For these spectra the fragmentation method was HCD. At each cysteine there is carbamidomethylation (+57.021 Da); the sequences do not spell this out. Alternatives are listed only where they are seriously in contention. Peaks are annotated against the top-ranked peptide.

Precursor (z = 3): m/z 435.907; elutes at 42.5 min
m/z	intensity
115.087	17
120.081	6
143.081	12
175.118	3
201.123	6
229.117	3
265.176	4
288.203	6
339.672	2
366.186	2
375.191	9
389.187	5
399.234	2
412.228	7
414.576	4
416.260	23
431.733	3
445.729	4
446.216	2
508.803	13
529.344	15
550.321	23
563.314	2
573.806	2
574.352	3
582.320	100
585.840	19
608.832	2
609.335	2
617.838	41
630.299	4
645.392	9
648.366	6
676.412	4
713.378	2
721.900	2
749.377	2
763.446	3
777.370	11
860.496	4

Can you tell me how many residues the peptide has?
A total of 11 residues.

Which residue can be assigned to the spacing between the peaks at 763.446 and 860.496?
Gap: 97.050 | Match: proline (P) | Residue mass: 97.053

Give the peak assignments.
m/z 115.087: a2
m/z 120.081: imm(F)
m/z 143.081: b2
m/z 175.118: y1
m/z 265.176: y4++
m/z 288.203: y2
m/z 389.187: b7++
m/z 399.234: y3-NH3
m/z 412.228: y10+++
m/z 414.576: precursor-CH4SO+++
m/z 416.260: y3
m/z 445.729: b8++
m/z 446.216: b4
m/z 508.803: y8++
m/z 529.344: y4
m/z 550.321: y9-CH4SO++
m/z 573.806: y9-NH3++
m/z 582.320: y9++
m/z 585.840: y10-CH4SO++
m/z 608.832: y10-H2O++
m/z 609.335: y10-H2O++ iso1
m/z 617.838: y10++
m/z 630.299: b6
m/z 676.412: y5
m/z 749.377: a7
m/z 763.446: y6
m/z 777.370: b7
m/z 860.496: y7

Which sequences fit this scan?
#1 AAM[Oxidation]RPSFLQLR (prob. 99%)